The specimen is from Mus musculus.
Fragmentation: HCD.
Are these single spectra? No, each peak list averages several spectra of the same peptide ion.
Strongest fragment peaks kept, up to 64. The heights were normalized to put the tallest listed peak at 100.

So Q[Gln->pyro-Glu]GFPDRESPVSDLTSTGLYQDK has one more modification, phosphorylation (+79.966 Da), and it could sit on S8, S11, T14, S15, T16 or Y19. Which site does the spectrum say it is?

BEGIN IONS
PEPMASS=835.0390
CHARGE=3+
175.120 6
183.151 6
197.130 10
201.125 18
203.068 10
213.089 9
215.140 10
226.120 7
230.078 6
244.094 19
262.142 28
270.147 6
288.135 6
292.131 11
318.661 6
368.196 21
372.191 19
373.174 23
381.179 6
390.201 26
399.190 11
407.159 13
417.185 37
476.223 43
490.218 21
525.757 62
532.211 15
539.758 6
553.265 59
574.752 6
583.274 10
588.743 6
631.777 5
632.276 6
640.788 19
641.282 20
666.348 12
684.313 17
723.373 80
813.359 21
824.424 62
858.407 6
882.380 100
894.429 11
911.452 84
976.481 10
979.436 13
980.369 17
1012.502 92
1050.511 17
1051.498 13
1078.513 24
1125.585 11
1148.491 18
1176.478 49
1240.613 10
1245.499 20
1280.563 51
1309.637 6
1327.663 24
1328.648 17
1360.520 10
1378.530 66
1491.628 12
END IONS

The signal assigned to b10++ at 588.743, b8 at 980.369 and b10 at 1176.478 is compatible with S8 and not with S11. Looking at y9 at 1012.502, b10 at 1176.478 and b12 at 1378.530, the match is with S8, not with T14. Take y8 at 911.452, y9 at 1012.502 and b12 at 1378.530: this evidence fits S8 and not S15. Localized to S8: Q[Gln->pyro-Glu]GFPDRES[Phospho]PVSDLTSTGLYQDK.

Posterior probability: 0.99
Identified fragments: 882.380 b8-H3PO4, 1012.502 y9, 911.452 y8, 723.373 y6, 1378.530 b12, 824.424 y7, 553.265 y4, 1280.563 b12-H3PO4, 1176.478 b10, 417.185 internal GFPD, 262.142 y2, 390.201 y3, 1078.513 b10-H3PO4, 373.174 y3-NH3, 490.218 b9-H3PO4++, 813.359 b7, 1245.499 b11-H2O, 641.282 b12-H3PO4++ isotope, 244.094 internal QD, 640.788 b12-H3PO4++, 372.191 y3-H2O, 1148.491 a10, 980.369 b8, 684.313 b6, 979.436 b9-H3PO4, 407.159 internal YQD, 666.348 y5, 1491.628 b13, 1125.585 y10, 292.131 internal YQ, 399.190 internal PVSD, 894.429 y8-NH3, 203.068 internal SD, 1240.613 y11, 197.130 internal PV, 215.140 internal LT, 583.274 b11-H3PO4++, 1360.520 b12-H2O, 213.089 internal PD, 588.743 b10++, 288.135 a3, 1309.637 y12-H2O, 539.758 b10-H3PO4++